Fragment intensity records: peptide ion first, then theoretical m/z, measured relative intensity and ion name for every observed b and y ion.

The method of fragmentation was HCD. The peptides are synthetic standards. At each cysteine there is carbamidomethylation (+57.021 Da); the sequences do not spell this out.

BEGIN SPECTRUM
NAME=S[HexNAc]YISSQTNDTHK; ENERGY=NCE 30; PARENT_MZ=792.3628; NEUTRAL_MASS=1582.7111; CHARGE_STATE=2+
m/z (Th)	Int. (%)	label
1017.460	100.00	y9
1130.544	36.01	y10
565.775	35.01	y10^2+
930.428	34.01	y8
715.337	28.00	y6
385.219	18.01	y3
509.233	18.01	y9^2+
843.396	15.00	y7
500.246	12.00	y4
614.289	12.00	y5
284.172	8.00	y2
465.717	7.00	y8^2+
147.113	5.00	y1
647.307	3.00	y11^2+
END SPECTRUM

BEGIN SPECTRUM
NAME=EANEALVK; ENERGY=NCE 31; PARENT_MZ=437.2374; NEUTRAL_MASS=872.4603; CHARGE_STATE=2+
m/z (Th)	Int. (%)	label
147.113	100.00	y1
246.181	68.99	y2
430.302	54.98	y4
673.388	52.00	y6
359.265	40.99	y3
315.130	36.01	b3
559.345	33.01	y5
201.087	15.00	b2
744.425	14.00	y7
END SPECTRUM

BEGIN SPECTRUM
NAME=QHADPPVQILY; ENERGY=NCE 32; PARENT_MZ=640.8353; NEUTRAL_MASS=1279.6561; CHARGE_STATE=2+
m/z (Th)	Int. (%)	label
873.421	100.00	b8
323.651	58.98	b6^2+
437.214	50.00	b8^2+
745.363	49.00	b7
986.505	29.00	b9
295.165	25.00	y2
373.185	25.00	b7^2+
549.242	24.00	b5
452.189	14.00	b4
493.756	14.00	b9^2+
182.081	12.00	y1
275.124	4.00	b5^2+
266.125	3.00	b2
337.162	3.00	b3
829.482	3.00	y7
646.294	2.00	b6
END SPECTRUM

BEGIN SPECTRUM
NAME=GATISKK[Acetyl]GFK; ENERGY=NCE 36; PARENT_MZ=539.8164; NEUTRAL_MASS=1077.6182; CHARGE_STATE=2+
m/z (Th)	Int. (%)	label
736.435	100.00	y6
230.114	36.01	b3
521.308	30.00	y4
849.519	27.00	y7
351.203	16.00	y3
649.403	16.00	y5
475.787	15.00	y8^2+
950.567	14.00	y8
147.113	13.00	y1
425.263	12.00	y7^2+
129.066	10.00	b2
368.721	9.00	y6^2+
294.181	4.00	y2
511.306	4.00	y9^2+
785.452	3.00	b8
343.198	2.00	b4
728.430	2.00	b7
932.520	2.00	b9
END SPECTRUM

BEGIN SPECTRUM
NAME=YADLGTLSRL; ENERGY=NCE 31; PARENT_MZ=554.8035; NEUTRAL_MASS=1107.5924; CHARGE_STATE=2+
m/z (Th)	Int. (%)	label
646.388	100.00	y6
874.499	83.98	y8
350.135	68.02	b3
759.472	37.99	y7
235.108	28.00	b2
945.536	27.00	y9
589.367	16.00	y5
488.319	11.00	y4
375.235	8.00	y3
288.203	2.00	y2
132.102	1.00	y1
END SPECTRUM

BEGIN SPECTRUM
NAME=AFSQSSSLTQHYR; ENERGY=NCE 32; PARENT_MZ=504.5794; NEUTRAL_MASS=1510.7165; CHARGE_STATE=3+
m/z (Th)	Int. (%)	label
539.767	100.00	y9^2+
219.113	95.02	b2
704.347	91.99	y5
1078.528	87.01	y9
647.313	81.98	y11^2+
475.241	81.01	y3
338.182	58.98	y2
603.300	54.00	y4
496.251	38.99	y8^2+
904.464	37.99	y7
175.119	37.01	y1
991.496	37.01	y8
452.735	31.01	y7^2+
817.432	29.00	y6
352.677	22.00	y5^2+
409.219	15.00	y6^2+
603.797	14.00	y10^2+
306.145	13.00	b3
238.124	8.00	y3^2+
720.847	4.00	y12^2+
302.154	1.00	y4^2+
434.203	1.00	b4
521.235	1.00	b5
669.310	1.00	b12^2+
END SPECTRUM

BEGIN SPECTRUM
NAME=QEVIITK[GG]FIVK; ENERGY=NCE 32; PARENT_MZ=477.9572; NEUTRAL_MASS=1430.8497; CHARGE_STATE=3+
m/z (Th)	Int. (%)	label
506.334	100.00	y4
849.519	96.00	y6
147.113	87.01	y1
246.181	79.98	y2
357.177	62.99	b3
748.472	54.00	y5
470.261	49.00	b4
258.108	33.01	b2
359.265	30.00	y3
962.603	30.00	y7
481.805	18.01	y7^2+
583.345	11.00	b5
374.739	6.00	y5^2+
684.393	5.00	b6
1075.687	4.00	y8
253.670	2.00	y4^2+
1073.599	1.00	b8
END SPECTRUM

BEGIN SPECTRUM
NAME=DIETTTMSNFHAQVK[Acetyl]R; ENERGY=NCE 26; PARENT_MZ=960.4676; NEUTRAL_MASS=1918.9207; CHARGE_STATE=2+
m/z (Th)	Int. (%)	label
1128.591	100.00	y9
781.891	89.01	y13^2+
846.412	68.02	y14^2+
1259.631	68.02	y10
1360.679	56.98	y11
780.448	52.00	y6
643.389	41.99	y5
1041.559	41.99	y8
731.367	38.99	y12^2+
902.954	35.01	y15^2+
927.516	35.01	y7
444.293	32.01	y3
1461.727	31.01	y12
572.352	30.00	y4
358.161	26.00	b3
345.224	23.00	y2
229.118	20.00	b2
175.119	15.00	y1
630.319	14.00	y10^2+
680.843	14.00	y11^2+
1348.584	14.00	b12
1476.642	13.00	b13
1277.547	12.00	b11
1745.816	12.00	b15
459.209	11.00	b4
END SPECTRUM

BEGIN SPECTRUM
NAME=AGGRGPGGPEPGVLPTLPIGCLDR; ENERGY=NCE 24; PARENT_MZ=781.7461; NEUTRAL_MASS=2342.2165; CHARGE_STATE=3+
m/z (Th)	Int. (%)	label
1141.603	100.00	y10
830.419	83.01	y7
545.275	74.02	b13^2+
601.817	62.01	b14^2+
571.305	60.99	y10^2+
1202.628	41.99	b14
836.401	35.01	b10
1089.544	25.00	b13
627.847	20.00	y11^2+
495.741	18.99	b12^2+
757.410	16.00	b17^2+
754.419	14.00	y14^2+
415.713	13.00	y7^2+
1254.688	11.00	y11
700.868	9.00	b16^2+
620.282	6.00	y5
943.503	6.00	y8
990.475	6.00	b12
1044.551	6.00	y9
418.704	4.00	b10^2+
472.255	4.00	y8^2+
610.306	4.00	b8
650.344	4.00	b15^2+
467.230	3.00	b11^2+
553.284	3.00	b7
733.366	3.00	y6
1513.812	3.00	b17
175.119	2.00	y1
522.779	2.00	y9^2+
403.230	1.00	y3
862.478	1.00	b19^2+
1507.830	1.00	y14
END SPECTRUM

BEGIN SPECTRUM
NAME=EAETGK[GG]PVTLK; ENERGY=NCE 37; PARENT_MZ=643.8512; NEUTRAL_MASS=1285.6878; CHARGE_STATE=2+
m/z (Th)	Int. (%)	label
557.366	100.00	y5
361.245	27.00	y3
147.113	20.00	y1
201.087	20.00	b2
856.525	18.99	y7
957.573	18.01	y8
260.197	11.00	y2
799.504	9.00	y6
1086.615	6.00	y9
330.130	5.00	b3
460.313	4.00	y4
400.255	3.00	y6^2+
479.290	3.00	y8^2+
428.766	2.00	y7^2+
579.330	2.00	y10^2+
431.177	1.00	b4
730.337	1.00	b6
END SPECTRUM

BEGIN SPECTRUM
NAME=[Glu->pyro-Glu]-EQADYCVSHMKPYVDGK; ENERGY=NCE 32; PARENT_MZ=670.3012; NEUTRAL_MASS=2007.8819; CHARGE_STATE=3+
m/z (Th)	Int. (%)	label
240.098	100.00	b2
204.134	48.00	y2
678.346	46.00	y6
710.839	38.99	y12^2+
426.162	29.00	b4
792.371	28.00	y13^2+
311.135	27.00	b3
319.161	25.00	y3
581.293	25.00	y5
849.884	22.00	y14^2+
885.403	18.01	y15^2+
630.824	15.00	y11^2+
537.774	12.00	y9^2+
806.441	12.00	y7
418.230	10.00	y4
937.481	10.00	y8
147.113	9.00	y1
1161.572	9.00	y10
339.676	5.00	y6^2+
589.225	5.00	b5
1074.540	5.00	y9
1260.641	3.00	y11
403.724	1.00	y7^2+
END SPECTRUM

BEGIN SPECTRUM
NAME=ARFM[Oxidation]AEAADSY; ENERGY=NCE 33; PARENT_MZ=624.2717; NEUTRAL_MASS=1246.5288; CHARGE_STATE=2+
m/z (Th)	Int. (%)	label
182.081	100.00	y1
979.430	83.01	b9
269.113	70.02	y2
793.366	64.99	b7
722.329	62.01	b6
864.403	47.00	b8
1066.462	24.00	b10
593.286	20.00	b5
522.249	18.01	b4
397.187	16.00	b7^2+
361.668	14.00	b6^2+
228.146	6.00	b2
297.147	3.00	b5^2+
384.140	3.00	y3
432.705	3.00	b8^2+
375.214	2.00	b3
END SPECTRUM